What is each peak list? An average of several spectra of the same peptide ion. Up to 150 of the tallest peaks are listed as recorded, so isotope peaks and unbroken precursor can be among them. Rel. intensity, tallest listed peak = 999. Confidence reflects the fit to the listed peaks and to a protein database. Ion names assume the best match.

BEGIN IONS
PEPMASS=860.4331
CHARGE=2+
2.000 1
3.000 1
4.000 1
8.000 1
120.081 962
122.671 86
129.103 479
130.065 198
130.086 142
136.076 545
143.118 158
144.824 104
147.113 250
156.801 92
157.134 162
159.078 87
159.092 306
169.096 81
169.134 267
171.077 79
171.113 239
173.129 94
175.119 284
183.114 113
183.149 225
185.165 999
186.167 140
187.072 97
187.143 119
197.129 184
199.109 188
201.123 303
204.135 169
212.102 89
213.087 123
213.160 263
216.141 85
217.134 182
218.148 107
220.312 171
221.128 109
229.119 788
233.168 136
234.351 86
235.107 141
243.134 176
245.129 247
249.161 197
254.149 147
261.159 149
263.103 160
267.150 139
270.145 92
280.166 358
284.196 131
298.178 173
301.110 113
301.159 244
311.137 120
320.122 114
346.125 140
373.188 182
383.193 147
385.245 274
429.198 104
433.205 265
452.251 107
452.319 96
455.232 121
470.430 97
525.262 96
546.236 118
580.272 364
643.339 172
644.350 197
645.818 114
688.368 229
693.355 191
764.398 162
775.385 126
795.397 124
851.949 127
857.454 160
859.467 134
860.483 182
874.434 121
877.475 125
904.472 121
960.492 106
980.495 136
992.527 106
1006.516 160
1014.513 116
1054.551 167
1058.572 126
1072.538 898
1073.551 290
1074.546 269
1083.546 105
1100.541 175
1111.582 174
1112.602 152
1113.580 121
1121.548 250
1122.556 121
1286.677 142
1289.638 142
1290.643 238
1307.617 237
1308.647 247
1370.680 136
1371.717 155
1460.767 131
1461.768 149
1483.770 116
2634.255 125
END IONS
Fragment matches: {"120.08": "immonium F", "129.10": "y1-H2O", "130.09": "y1-NH3", "147.11": "y1", "159.09": "immonium W", "201.12": "a2", "204.14": "y2", "229.12": "b2", "429.20": "int DELA", "433.21": "y4", "580.27": "y5", "693.36": "y6", "764.40": "y7", "877.48": "y8", "1006.52": "y9", "1121.55": "y10", "1122.56": "y10 13C", "1289.64": "y11-H2O", "1307.62": "y11"}
Match: IDAIWDELAIFNN[Deamidated]GK, probability 85%; else IDAIWDELAIFN[Deamidated]NGK, probability 15%
Modifications: deamidation on N13
Monoisotopic mass: 1718.8516 Da
Bonds covered: 11 of 14
Protein: 3-octaprenyl-4-hydroxybenzoate carboxy-lyase (ubiD, P0AAB4)
Species: Escherichia coli

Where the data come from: The sample was taken from Escherichia coli. Fragmentation by HCD.